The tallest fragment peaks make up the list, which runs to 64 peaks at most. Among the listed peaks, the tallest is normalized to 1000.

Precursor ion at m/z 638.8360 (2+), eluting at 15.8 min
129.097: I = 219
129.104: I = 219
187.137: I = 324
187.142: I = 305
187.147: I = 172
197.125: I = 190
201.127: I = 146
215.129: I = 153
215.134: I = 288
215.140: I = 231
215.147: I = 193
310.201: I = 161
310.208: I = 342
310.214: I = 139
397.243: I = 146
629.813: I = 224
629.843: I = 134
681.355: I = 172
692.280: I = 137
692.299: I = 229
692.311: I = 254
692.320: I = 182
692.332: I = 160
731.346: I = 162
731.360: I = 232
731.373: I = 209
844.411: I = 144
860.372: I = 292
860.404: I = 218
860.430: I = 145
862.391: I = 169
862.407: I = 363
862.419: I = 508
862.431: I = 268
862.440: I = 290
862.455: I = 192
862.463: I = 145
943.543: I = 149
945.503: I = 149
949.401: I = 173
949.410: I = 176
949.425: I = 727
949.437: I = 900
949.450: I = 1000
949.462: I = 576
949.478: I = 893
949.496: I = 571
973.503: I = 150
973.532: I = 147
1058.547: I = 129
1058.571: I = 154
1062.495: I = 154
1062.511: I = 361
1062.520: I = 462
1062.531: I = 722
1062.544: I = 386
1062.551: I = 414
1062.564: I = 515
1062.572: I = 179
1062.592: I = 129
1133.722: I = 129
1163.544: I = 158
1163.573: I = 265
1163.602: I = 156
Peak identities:
a2	187.14
b2-H2O	197.13
b2	215.14
b3-H2O	310.21
b4-H2O	397.24
parent-H2O++	629.84
y6	692.31
y8-H2O	844.41
y8	862.42
b9	943.54
y9	949.45
b10	1058.57
y10	1062.53
y11	1163.57
Candidate: LTISGLKTEDEA
Confidence: 0.99
Formula: C54H93N13O22
Error: +1.3 ppm
Explained intensity: 24%
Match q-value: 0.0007
Measured neutral mass: 1275.657 Da

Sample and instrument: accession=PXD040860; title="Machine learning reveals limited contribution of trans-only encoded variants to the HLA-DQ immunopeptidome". Species sampled: Homo sapiens. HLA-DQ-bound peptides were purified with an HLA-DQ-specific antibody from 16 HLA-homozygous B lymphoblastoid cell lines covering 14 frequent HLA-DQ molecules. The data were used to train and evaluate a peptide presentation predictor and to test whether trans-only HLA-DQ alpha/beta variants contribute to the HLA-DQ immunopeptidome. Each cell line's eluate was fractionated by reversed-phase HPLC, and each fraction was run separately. The sample: run type: fraction series; strain: IHW09031; material: HLA-homozygous B lymphoblastoid cells; medium: RPMI with 15% fetal bovine serum and sodium pyruvate; extract: HLA-DQ-bound peptides (SPVL3 antibody affinity eluate); fraction: RP-HPLC fraction 19. Protease digestion: not performed. Mass spectrometer used: TripleTOF 5600.